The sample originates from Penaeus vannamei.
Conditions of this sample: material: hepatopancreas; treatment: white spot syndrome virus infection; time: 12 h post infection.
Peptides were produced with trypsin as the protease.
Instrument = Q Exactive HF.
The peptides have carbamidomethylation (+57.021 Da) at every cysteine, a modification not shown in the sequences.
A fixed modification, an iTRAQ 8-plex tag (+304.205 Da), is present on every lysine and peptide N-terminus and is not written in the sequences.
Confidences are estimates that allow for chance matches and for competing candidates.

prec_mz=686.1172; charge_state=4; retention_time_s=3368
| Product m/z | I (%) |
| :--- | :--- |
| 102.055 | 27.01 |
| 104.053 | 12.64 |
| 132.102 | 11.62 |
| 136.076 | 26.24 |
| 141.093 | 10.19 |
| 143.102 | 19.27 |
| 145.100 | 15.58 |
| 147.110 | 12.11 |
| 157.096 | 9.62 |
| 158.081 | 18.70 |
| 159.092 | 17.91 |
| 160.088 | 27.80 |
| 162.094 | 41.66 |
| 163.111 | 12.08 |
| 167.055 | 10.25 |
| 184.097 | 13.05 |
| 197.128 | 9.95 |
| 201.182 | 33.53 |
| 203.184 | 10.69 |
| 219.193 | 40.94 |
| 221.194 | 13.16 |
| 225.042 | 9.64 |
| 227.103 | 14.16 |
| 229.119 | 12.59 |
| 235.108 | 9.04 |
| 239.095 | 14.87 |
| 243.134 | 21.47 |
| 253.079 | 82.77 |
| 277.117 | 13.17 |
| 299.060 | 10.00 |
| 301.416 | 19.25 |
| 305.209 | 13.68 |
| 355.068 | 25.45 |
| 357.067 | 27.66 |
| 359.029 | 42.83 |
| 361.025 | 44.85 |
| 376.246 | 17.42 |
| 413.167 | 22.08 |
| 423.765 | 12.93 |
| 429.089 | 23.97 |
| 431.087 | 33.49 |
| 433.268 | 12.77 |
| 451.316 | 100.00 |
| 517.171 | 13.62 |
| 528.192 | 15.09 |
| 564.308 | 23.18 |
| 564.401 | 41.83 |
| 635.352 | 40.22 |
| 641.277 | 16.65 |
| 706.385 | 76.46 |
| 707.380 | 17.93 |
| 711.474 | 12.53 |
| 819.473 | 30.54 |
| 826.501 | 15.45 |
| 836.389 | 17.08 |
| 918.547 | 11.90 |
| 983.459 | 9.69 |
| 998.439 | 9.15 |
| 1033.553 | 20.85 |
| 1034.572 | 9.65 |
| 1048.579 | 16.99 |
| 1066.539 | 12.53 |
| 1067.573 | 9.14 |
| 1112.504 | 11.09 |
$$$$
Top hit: AGMAAIVDPEGEIDLEDFLK
P(correct): 0.99
Mods: only the fixed ones; Formula: C108[13C]14H197N27[15N]2O39S; Precursor mass error: -2.1 ppm; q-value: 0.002; Organism: Penaeus vannamei; Order not fixed by the main ion series: P9-E16
Fragment annotation: y1+ 451.316 | b5+ 706.385 | y2+ 564.401 | b4+ 635.352 | b6+ 819.473 | Imm-E 102.055 | b3+ 564.308 | int. PEGE 413.167 | b8+ 1033.553 | b1+ 376.246 | int. PEGEID 641.277 | y4+ 826.501 | b2+ 433.268 | Imm-M 104.053 | y3+ 711.474 | b7+ 918.547